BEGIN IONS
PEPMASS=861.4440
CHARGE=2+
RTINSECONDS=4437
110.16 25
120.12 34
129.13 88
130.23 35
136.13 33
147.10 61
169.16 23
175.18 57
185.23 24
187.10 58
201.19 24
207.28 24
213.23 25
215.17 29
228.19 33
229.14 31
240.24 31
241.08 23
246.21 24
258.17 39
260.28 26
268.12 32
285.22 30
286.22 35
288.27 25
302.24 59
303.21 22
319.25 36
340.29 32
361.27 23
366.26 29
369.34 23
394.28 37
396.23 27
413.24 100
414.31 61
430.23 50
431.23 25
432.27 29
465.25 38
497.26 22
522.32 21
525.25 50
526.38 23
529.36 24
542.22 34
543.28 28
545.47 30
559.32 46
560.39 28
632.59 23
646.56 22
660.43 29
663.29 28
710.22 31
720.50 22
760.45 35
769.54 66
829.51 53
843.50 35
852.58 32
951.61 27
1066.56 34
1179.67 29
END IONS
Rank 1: EGVQEIDYKDIATLK
Conf.: 90%
Not ruled out: n/a
Modified residues: none; Formula: C76H124N18O27; Calculated monoisotopic mass: 1720.8883 Da; Mass error: -8.6 ppm; Bonds covered: 11 of 14; Specificity: one end was not made by the enzyme; Order taken from the database: E1-G2, Q4-E5, Y8-K9
Ion assignments:
129.13 → y_1-H2O
136.13 → Y immonium
147.10 → y_1
169.16 → b_2-H2O
187.10 → b_2
258.17 → a_3
260.28 → y_2
268.12 → b_3-H2O
286.22 → b_3
361.27 → y_3
396.23 → b_4-H2O
432.27 → y_4
525.25 → b_5-H2O
526.38 → b_5-H2O iso1
543.28 → b_5
545.47 → y_5
660.43 → y_6
852.58 → precursor-H2O++
951.61 → y_8
1066.56 → y_9
1179.67 → y_10

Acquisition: Origin (species): Salmonella phage SPN3US. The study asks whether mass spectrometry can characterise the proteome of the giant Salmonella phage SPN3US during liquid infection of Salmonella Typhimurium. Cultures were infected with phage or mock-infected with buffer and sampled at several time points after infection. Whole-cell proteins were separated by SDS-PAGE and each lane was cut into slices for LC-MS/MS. Sample conditions: material: cells; medium: M9CA medium with glucose. The protein sample was treated with trypsin for digestion. Tandem mass spectra were obtained on Orbitrap Fusion Lumos. Low-resolution MS/MS; allow 0.5 m/z on fragment masses.